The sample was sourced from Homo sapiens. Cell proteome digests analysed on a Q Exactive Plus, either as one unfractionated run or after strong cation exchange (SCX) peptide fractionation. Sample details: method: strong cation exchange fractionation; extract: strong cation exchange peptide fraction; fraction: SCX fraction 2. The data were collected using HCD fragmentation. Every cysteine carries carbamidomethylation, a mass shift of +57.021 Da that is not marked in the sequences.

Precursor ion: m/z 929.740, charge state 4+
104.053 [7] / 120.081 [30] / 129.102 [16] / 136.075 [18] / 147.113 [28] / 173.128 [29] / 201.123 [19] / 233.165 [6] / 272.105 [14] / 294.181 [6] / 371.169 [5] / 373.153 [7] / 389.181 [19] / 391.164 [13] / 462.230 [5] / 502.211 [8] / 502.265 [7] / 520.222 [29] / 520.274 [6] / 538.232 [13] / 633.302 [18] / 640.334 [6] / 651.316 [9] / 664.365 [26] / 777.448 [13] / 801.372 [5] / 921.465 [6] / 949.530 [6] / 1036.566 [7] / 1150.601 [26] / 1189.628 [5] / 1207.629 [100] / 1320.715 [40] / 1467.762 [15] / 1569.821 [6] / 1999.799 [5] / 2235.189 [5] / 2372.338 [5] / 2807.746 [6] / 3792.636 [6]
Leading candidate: PNNVKVAVCDIPPRGLKMASTFIGNSTAIQELFK (confidence 90%)
Modifications: only the fixed ones
Explained intensity: 54%
Backbone bonds with an ion: 9 of 33
Stretches of unproven order: P1-F22, T27-A28, Q30-L32
Fragment matches:
y11: 1207.629
y12: 1320.715
F immonium: 120.081
y1: 147.113
y10: 1150.601
y5: 664.365
y1-H2O: 129.102
int MAST: 391.164
y6: 777.448
y9: 1036.566
M immonium: 104.053
y8: 949.530
y2: 294.181
y11-H2O: 1189.628